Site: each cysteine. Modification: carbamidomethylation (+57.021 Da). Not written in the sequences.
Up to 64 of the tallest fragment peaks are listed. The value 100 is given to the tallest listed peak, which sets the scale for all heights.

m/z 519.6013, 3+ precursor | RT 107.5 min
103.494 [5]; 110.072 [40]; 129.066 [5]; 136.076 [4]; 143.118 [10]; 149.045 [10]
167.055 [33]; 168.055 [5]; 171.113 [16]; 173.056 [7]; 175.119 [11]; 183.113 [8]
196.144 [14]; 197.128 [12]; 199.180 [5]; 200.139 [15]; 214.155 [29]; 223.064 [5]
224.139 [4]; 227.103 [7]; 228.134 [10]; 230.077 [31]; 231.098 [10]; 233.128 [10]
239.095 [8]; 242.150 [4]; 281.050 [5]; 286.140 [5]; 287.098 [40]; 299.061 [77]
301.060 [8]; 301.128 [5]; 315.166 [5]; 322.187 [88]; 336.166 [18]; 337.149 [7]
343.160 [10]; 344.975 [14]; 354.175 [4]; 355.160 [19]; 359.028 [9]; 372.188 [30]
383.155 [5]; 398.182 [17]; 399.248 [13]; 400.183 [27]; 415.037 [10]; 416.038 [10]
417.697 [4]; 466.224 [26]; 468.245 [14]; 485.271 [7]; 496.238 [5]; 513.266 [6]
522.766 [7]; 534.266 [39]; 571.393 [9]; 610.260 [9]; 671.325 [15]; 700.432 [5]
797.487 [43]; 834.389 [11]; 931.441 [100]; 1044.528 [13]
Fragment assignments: 175.119 -> y1 +R; 322.187 -> y2 +F; 534.266 -> y4 +PD; 671.325 -> y5 +H; 336.166 -> y5++; 834.389 -> y6 +Y; 417.697 -> y6++; 931.441 -> y7 +P; 466.224 -> y7++; 1044.528 -> y8 +I; 522.766 -> y8++; 171.113 -> b2 +IG; 286.140 -> b3 +D; 400.183 -> b4 +N; 513.266 -> b5 +I; 383.155 -> b4-NH3; 496.238 -> b5-NH3; 143.118 -> a2; 372.188 -> a4; 485.271 -> a5; 173.056 -> GD internal; 200.139 -> NI-CO internal; 228.134 -> NI internal; 230.077 -> DN internal; 287.098 -> GDN internal; 301.128 -> YH internal; 343.160 -> DNI internal; 398.182 -> PYH internal; 610.260 -> PYHPD internal; 110.072 -> imm. H; 136.076 -> imm. Y
Suggested sequence: IGDNIIPYHPDFR
Conf.: 99%
Could also be: none
Mods: none; Elemental formula: C72H105N19O20; Calculated mass: 1555.7783 Da; Precursor error: +2.4 ppm; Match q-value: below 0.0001; Precursor neutral mass: 1555.782 Da

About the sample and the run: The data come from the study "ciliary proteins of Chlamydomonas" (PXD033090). Taxon: Chlamydomonas reinhardtii. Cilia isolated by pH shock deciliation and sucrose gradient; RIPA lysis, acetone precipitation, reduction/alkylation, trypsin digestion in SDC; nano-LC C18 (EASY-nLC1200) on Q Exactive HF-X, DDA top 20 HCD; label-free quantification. The sample: strain: 21gr (CC-1690, mt+); genotype: wild type; material: cilia. The digesting enzyme was trypsin. The fragmentation method was HCD.